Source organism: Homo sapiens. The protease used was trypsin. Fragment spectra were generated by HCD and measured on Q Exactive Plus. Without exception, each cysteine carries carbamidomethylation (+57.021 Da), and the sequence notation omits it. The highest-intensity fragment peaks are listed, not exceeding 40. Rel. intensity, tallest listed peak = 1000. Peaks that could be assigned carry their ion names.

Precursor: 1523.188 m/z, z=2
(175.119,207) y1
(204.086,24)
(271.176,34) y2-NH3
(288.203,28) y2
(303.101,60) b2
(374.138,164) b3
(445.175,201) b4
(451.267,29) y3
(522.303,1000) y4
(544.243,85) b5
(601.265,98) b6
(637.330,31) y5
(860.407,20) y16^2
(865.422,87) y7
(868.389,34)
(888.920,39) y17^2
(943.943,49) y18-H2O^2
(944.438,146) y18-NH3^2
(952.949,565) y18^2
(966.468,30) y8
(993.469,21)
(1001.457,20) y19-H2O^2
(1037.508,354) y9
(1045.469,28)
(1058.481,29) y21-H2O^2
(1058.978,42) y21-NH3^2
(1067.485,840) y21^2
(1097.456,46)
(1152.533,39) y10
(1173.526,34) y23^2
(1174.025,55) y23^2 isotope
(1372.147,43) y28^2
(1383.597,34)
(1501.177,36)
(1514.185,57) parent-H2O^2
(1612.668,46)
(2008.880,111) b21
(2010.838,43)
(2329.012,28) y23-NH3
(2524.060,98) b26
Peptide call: (+42.01)-MEAAVGVPDGGDQGGAGPREDATPMDAYLR, probability 99%
Mods: acetylation on the N-terminus
Formula: C126H197N37O47S2
Calculated monoisotopic mass: 3044.3604 Da
Share of listed intensity explained: 94%
Backbone bonds with an ion: 19 of 29
Observed mass: 3044.361 Da